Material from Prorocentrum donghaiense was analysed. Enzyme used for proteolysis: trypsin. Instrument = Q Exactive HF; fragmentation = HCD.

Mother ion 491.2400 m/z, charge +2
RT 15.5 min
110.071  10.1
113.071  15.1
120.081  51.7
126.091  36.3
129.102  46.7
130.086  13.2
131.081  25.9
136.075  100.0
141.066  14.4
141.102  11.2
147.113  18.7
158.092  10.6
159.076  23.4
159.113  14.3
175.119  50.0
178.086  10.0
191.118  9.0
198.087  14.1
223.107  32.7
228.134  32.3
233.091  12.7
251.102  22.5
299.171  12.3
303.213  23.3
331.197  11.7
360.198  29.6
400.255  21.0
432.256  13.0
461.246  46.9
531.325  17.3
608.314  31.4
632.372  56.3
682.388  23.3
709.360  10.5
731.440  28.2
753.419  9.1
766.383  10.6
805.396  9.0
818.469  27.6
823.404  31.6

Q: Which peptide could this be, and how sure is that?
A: GTGGTFTGAGR
Chance of being right: 99%

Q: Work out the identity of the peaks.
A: [(120.081, "Imm-F"), (131.081, "a(2)"), (141.066, "b(2)-H2O"), (158.092, "y(1)-NH3"), (159.076, "b(2)"), (175.119, "y(1)"), (198.087, "b(3)-H2O"), (360.198, "y(4)"), (461.246, "y(5)"), (608.314, "y(6)"), (709.360, "y(7)"), (766.383, "y(8)"), (805.396, "y(9)-H2O"), (823.404, "y(9)")]

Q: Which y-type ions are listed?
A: y1, y4, y5, y6, y7, y8 and y9.

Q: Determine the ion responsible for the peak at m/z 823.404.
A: That peak, m/z 823.404, is y(9): the last 9 residues (GGTFTGAGR), charge 1+.

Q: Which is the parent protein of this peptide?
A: Tryptophan synthase beta chain-like PALP domain-containing protein (PCOR1329_LOCUS64410, A0ABN9W677, Prorocentrum cordatum), residues 98 to 108 (other genes whose proteins hold it: 1).

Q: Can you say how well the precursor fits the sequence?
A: The expected m/z is 491.2411, making the error -2.1 ppm.